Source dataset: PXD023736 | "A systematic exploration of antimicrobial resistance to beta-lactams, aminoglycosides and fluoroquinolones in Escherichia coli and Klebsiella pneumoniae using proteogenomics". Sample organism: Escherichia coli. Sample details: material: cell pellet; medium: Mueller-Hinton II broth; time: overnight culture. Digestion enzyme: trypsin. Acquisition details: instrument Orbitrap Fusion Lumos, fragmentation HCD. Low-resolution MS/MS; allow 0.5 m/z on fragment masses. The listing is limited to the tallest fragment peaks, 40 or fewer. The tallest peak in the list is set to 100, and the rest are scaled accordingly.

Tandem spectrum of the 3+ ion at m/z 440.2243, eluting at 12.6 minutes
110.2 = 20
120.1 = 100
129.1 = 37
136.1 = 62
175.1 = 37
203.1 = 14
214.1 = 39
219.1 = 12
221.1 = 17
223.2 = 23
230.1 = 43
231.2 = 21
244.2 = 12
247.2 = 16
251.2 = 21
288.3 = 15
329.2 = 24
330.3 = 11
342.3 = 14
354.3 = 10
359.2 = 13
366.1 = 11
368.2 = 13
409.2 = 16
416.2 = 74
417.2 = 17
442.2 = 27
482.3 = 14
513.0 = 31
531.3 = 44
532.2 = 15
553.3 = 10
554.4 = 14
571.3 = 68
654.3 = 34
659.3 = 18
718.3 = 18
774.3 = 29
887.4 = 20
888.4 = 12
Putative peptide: FM(+15.99)HLDKDGAIR
Estimated confidence: 0.99
Modifications: oxidation on M2
Calculated monoisotopic mass: 1317.6500 Da
Explained intensity: 42%
Backbone bonds with an ion: 9 of 10
Neutral mass: 1317.651 Da
Order taken from the database: F1-M2
Fragment matches: y1+ 175.1, y2+ 288.3, y3+ 359.2, y4+ 416.2, y5+ 531.3, y6+ 659.3, y7+ 774.3, y8+ 887.4, y9++ 513.0, y9+++ or y3-NH3+ 342.3, Imm-F 120.1, y4+ isotope 417.2, y5+ isotope 532.2, y8+ isotope 888.4